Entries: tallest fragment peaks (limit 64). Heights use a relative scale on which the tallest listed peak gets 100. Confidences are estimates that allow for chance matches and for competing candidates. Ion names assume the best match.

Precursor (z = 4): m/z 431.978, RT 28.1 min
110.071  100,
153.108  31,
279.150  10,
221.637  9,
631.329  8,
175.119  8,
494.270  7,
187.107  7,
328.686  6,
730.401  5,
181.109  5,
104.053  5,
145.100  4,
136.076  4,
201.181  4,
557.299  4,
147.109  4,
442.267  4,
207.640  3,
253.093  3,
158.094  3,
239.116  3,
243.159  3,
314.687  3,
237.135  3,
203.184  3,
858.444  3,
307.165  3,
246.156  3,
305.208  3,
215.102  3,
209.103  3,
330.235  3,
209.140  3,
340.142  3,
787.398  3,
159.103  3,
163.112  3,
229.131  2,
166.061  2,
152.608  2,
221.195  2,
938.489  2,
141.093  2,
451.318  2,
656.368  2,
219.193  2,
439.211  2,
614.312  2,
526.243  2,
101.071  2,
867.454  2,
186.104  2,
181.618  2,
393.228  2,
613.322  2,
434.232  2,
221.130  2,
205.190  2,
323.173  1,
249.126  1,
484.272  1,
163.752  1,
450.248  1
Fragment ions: {"175.12": "y1", "246.16": "y2", "393.23": "y3", "494.27": "y4", "631.33": "y5", "730.40": "y6", "867.45": "y7", "434.23": "y7(2+)", "938.49": "y8", "442.27": "b1", "221.64": "b1(2+)", "557.30": "b2", "279.15": "b2(2+)", "656.37": "b3", "328.69": "b3(2+)", "787.40": "b4", "858.44": "b5", "158.09": "y1-NH3", "229.13": "y2-NH3", "613.32": "y5-H2O", "614.31": "y5-NH3", "307.17": "y5-H2O(2+)", "181.11": "int AH-CO", "187.11": "int DV-CO", "209.10": "int AH", "209.14": "int HV-CO", "215.10": "int DV", "237.14": "int HV", "340.14": "int MAH", "439.21": "int VMAH", "104.05": "imm. M", "110.07": "imm. H"}
Putative IDs:
  [+304.2054]-HDVMAHVHTFAR | 99%
Modifications: an iTRAQ 8-plex tag on the N-terminus
Chemical formula: C69[13C]7H117N24[15N]O19S
Intensity explained: 68%
From protein: Adenylosuccinate lyase (ADSL, A0A8C2NZF4)
Measured neutral mass: 1723.883 Da
Order not fixed by the main ion series: none

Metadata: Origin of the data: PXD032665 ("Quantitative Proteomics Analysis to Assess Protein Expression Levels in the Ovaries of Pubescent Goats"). Sample origin: Capra hircus. Recorded for this sample: strain: Anhui white goat; material: ovary; itraq mix: prepubertal and pubertal ovaries. Proteins were subjected to digestion with trypsin. Analysis was carried out on Q Exactive HF.